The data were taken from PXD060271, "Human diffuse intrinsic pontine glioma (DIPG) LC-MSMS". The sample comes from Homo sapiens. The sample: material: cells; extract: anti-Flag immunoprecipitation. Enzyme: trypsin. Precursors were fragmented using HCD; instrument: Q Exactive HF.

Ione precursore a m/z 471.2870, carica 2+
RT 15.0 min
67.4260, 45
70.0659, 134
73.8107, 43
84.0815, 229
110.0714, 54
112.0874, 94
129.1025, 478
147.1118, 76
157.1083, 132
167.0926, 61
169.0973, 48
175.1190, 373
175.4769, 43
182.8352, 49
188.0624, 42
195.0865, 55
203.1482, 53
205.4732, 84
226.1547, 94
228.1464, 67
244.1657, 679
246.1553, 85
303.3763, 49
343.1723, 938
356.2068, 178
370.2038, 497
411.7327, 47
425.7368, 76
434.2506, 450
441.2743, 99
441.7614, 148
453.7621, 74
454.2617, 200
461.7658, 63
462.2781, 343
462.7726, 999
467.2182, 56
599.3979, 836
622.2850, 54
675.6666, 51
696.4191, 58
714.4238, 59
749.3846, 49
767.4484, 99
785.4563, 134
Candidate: RADKKPAR (prob. 95%)
Mods: none
Elemental formula: C39H72N16O11
Calculated monoisotopic mass: 940.5566 Da
Error: +3.0 ppm
Share of listed intensity explained: 55%
Protein match: Histone H1.10 (H1-10, Q92522)
Protein positions: 156-163
Taxon: Homo sapiens
Peak identities: [(175.1190, "y1 +R"), (246.1553, "y2 +A"), (599.3979, "y5 +KKP"), (714.4238, "y6 +D"), (785.4563, "y7 +A"), (228.1464, "b2 +RA"), (343.1723, "b3 +D"), (696.4191, "b6 +KKP"), (767.4484, "b7 +A"), (157.1083, "y1-H2O"), (462.2781, "prec-H2O²⁺"), (462.7726, "prec-NH3²⁺"), (169.0973, "int. PA"), (226.1547, "int. KP"), (70.0659, "immonium P"), (84.0815, "immonium K-NH3"), (112.0874, "immonium R-NH3")]